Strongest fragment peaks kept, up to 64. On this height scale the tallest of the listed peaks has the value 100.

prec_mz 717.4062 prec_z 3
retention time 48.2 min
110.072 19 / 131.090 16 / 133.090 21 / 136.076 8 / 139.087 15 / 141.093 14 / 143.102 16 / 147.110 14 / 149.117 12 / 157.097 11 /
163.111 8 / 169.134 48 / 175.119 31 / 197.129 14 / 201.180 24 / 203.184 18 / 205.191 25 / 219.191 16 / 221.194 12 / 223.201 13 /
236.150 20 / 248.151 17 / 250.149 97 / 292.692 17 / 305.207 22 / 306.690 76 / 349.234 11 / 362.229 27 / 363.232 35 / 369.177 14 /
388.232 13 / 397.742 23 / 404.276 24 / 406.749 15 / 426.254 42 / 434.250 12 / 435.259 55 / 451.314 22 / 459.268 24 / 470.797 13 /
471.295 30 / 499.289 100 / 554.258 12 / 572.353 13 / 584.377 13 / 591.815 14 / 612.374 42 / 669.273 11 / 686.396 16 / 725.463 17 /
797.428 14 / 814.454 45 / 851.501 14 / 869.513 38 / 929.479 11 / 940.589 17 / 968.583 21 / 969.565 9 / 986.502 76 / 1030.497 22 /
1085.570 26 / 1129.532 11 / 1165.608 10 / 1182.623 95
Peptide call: (itraq8)-GHLLSGVPVGDQNLAGGVR (0.99)
Mods: an iTRAQ 8-plex tag on the N-terminus | Molecular formula: C86[13C]7H156N29[15N]O28 | Theoretical neutral mass: 2149.1911 Da | Matched intensity: 72% | Backbone bonds with an ion: 16 of 18 | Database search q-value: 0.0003 | Precursor neutral mass: 2149.197 Da | Order taken from the database: G16-V18
Marked peaks:
m/z 110.072: imm. H
m/z 157.097: internal GV
m/z 169.134: internal VP-CO
m/z 175.119: y1
m/z 197.129: internal VP
m/z 250.149: b2^2
m/z 306.690: b3^2
m/z 362.229: b1
m/z 363.232: b4^2
m/z 369.177: internal PVGD
m/z 388.232: y4
m/z 397.742: b5-H2O^2
m/z 406.749: b5^2
m/z 426.254: b6-H2O^2
m/z 435.259: b6^2
m/z 459.268: y5
m/z 471.295: a2
m/z 499.289: b2
m/z 572.353: y6
m/z 584.377: a3
m/z 591.815: y12^2
m/z 612.374: b3
m/z 686.396: y7
m/z 725.463: b4
m/z 797.428: y8-NH3
m/z 814.454: y8
m/z 851.501: b6-H2O
m/z 869.513: b6
m/z 929.479: y9
m/z 940.589: a7
m/z 968.583: b7
m/z 986.502: y10
m/z 1085.570: y11
m/z 1165.608: y12-NH3
m/z 1182.623: y12

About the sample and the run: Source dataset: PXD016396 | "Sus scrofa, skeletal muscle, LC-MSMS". Taxonomy: Sus scrofa domesticus. Sample details: run type: fraction series; strain: Duroc x Landrace x Large White crossbred; material: longissimus dorsi skeletal muscle; multiplexed diets: control (1.31% lysine), lysine deficiency (0.83% lysine), lysine rescue, pooled reference; fraction: 8. Enzymatic digestion was performed using trypsin. Instrument: Orbitrap Fusion; fragmentation: HCD.